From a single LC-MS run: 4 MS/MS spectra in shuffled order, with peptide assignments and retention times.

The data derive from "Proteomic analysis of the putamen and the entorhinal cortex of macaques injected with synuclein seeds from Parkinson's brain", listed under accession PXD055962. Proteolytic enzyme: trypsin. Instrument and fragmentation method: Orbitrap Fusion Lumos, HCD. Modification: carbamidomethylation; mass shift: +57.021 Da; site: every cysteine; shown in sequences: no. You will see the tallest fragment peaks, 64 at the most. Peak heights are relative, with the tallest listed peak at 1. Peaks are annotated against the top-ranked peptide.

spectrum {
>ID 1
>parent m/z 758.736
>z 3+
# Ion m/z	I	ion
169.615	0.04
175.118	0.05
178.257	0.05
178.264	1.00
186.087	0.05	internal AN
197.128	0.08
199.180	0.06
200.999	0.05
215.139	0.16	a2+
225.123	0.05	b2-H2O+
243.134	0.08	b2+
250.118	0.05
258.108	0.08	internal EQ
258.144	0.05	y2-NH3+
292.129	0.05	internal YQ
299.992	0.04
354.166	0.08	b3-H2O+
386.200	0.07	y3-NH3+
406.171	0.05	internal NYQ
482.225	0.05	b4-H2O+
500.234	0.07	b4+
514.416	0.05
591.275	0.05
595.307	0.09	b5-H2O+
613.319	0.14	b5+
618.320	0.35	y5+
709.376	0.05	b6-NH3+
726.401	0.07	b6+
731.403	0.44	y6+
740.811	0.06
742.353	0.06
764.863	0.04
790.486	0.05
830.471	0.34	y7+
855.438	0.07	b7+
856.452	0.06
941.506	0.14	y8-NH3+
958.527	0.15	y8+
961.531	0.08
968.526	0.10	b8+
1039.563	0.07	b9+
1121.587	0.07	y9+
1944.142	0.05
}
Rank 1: EIEQLIELANYQVLSQQQK
How sure: 0.99
Retention time: 80.8 min

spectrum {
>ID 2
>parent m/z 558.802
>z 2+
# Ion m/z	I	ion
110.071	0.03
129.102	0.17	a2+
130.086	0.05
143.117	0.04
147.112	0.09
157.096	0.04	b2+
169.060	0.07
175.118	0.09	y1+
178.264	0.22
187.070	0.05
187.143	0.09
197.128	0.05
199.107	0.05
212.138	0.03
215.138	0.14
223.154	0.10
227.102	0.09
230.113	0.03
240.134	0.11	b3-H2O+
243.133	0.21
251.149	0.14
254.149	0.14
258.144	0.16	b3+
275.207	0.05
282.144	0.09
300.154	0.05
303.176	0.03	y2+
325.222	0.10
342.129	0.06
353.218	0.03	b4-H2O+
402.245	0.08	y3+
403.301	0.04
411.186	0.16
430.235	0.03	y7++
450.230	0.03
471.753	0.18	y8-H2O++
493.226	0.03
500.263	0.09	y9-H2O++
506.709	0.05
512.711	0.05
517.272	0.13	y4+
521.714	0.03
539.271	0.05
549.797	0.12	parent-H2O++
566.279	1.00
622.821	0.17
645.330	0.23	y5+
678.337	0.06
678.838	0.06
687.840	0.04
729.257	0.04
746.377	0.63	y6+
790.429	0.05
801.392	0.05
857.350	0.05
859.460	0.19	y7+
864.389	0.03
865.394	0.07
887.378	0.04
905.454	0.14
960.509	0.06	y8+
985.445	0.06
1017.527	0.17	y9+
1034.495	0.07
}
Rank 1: VGTLTQDVQR
How sure: 0.99
Apparently also in the isolation window: EGLELPEDEEEKKK (3+, m/z 558.28): y1+ 147.11, b2+ 187.07, y2+ 275.21, b3+ 300.15, y3+ 403.30, y6+ 790.43, y7+ 905.45, y8+ 1034.50
Retention time: 28.4 min

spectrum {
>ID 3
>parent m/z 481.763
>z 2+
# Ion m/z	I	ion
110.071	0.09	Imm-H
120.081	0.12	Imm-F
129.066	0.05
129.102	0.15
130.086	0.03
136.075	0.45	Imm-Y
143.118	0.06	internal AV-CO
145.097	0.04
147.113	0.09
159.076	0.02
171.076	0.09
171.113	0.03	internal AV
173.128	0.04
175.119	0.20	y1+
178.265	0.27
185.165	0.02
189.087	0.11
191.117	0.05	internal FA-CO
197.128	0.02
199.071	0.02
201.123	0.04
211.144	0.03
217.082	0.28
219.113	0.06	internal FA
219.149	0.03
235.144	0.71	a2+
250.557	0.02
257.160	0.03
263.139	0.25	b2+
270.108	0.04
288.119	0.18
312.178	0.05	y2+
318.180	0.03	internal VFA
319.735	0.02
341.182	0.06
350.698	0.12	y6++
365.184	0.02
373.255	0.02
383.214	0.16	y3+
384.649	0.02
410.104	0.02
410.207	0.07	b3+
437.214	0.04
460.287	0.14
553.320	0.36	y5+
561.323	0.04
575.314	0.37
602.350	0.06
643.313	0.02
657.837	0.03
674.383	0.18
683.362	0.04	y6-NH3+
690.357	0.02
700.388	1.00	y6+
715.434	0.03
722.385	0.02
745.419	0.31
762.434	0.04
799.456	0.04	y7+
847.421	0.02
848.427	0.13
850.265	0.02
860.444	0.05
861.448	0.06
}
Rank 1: YVFAVAHR
How sure: 0.99
Retention time: 30.9 min

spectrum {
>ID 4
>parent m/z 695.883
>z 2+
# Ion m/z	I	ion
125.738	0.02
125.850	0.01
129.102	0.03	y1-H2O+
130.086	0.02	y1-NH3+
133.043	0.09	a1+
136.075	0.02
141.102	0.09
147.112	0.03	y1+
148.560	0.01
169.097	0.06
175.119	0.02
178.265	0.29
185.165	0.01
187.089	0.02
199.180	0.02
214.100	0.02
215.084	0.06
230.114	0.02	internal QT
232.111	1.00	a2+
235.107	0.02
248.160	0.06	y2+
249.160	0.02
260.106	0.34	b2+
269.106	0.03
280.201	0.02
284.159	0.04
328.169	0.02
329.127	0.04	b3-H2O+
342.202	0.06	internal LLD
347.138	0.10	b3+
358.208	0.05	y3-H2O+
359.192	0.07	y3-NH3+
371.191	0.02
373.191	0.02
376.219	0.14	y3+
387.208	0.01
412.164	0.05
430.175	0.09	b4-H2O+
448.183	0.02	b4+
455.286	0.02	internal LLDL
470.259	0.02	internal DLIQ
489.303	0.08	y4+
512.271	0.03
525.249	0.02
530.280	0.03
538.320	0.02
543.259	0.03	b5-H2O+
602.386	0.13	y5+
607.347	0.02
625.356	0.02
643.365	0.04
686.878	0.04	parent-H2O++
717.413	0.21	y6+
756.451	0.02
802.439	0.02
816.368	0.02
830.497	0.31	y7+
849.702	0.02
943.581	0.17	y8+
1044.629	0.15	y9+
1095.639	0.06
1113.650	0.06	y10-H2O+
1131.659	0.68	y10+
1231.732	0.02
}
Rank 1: CVSTLLDLIQTK
How sure: 0.99
Retention time: 72.3 min